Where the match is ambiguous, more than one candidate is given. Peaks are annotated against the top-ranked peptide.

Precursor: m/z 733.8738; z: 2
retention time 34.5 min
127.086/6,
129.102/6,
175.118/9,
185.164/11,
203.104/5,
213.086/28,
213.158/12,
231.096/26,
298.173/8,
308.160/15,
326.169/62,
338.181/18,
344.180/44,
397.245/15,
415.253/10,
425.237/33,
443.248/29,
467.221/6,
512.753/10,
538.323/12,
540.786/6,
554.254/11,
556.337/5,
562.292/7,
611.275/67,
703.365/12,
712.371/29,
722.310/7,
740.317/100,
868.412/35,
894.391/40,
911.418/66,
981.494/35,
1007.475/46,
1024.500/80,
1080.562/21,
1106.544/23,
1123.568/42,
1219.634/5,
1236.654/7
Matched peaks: {"175.118": "y1", "338.181": "y2", "467.221": "y3", "554.254": "y4", "611.275": "y5", "740.317": "y6", "911.418": "y7", "1024.500": "y8", "512.753": "y8++", "1123.568": "y9", "562.292": "y9++", "1236.654": "y10", "231.096": "b2", "344.180": "b3", "443.248": "b4", "556.337": "b5", "722.310": "y6-H2O", "894.391": "y7-NH3", "1007.475": "y8-NH3", "1106.544": "y9-NH3", "1219.634": "y10-NH3", "213.086": "b2-H2O", "326.169": "b3-H2O", "425.237": "b4-H2O", "538.323": "b5-H2O", "203.104": "a2", "415.253": "a4", "185.164": "int(IV-CO)", "213.158": "int(IV)"}
Candidates:
1. ETIVLK[Carbamyl]EGSEYR [probable]
Modified residues: carbamylation on K6; Matched intensity: 81%; Protein match: Rho GDP-dissociation inhibitor 2 (ARHGDIB, P52566); Neutral mass: 1465.733 Da; Order not fixed by the main ion series: E1-T2

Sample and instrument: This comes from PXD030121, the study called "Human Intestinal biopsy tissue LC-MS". Sample origin: Homo sapiens. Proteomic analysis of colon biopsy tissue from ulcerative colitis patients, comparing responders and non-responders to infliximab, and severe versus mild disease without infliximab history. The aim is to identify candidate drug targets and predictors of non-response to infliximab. Experimental condition: material: colon biopsy tissue; clinical group: severe ulcerative colitis; treatment: none (no infliximab history). The proteins had been digested by trypsin. Spectra from Orbitrap Exploris 480, fragmentation method HCD.